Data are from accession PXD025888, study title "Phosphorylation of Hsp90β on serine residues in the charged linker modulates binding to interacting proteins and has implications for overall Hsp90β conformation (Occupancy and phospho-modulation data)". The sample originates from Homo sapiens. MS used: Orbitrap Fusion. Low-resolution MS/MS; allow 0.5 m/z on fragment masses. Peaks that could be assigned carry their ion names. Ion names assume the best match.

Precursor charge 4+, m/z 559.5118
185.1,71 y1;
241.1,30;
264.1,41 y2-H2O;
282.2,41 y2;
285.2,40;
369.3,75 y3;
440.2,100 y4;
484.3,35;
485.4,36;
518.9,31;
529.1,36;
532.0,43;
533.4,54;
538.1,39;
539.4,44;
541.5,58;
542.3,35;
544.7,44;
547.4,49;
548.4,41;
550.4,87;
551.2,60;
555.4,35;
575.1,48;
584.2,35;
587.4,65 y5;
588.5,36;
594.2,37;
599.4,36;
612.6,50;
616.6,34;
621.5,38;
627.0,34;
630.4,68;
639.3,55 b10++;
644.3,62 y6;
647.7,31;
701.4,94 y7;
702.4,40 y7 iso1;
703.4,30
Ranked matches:
1. ENSK[+8.0142]R[+10.0083]EEEEQQEGGFASPR[+10.0083]	very high, 99%
Mods: a heavy SILAC label on K4, a heavy SILAC label on R5 and a heavy SILAC label on R19; Formula: C71[13C]18H139N19[15N]10O37; Mass error: -0.6 ppm; Bond coverage: 8 of 18; Protein's organism: Homo sapiens; Precursor neutral mass: 2234.018 Da; Residues whose order the peaks leave open: E1-Q10, Q11-E12